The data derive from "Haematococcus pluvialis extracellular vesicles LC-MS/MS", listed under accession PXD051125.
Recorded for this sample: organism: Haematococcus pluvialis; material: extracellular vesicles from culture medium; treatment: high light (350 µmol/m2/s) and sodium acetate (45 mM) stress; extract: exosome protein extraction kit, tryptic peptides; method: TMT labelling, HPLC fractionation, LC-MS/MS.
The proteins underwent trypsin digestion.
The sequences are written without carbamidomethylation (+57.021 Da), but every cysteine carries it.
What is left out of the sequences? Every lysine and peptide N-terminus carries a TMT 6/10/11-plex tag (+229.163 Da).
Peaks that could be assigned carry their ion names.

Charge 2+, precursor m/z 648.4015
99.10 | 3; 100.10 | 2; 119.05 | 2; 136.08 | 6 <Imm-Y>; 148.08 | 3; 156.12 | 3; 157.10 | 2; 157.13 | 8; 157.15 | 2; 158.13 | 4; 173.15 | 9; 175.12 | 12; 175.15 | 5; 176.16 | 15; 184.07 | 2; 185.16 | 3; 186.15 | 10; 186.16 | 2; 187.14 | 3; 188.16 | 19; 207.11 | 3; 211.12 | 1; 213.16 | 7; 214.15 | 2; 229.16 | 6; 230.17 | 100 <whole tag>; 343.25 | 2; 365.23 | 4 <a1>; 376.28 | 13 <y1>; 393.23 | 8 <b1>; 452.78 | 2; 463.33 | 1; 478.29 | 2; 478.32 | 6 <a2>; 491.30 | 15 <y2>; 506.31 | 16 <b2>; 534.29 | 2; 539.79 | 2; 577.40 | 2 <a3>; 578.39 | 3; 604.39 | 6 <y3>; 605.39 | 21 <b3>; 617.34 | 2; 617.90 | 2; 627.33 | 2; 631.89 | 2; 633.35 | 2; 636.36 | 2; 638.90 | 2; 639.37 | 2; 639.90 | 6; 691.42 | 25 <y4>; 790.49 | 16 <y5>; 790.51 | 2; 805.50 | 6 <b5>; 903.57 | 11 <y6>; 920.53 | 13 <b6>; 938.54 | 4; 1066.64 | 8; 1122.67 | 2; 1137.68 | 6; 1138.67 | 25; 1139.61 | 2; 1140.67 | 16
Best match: YLVSLDK (0.99)
Modified residues: only the fixed ones | Elemental formula: C55[13C]8H104N10[15N]2O16 | Mass error: -1.4 ppm | Backbone bonds with an ion: 6 of 6 | Specificity: one end was not made by the enzyme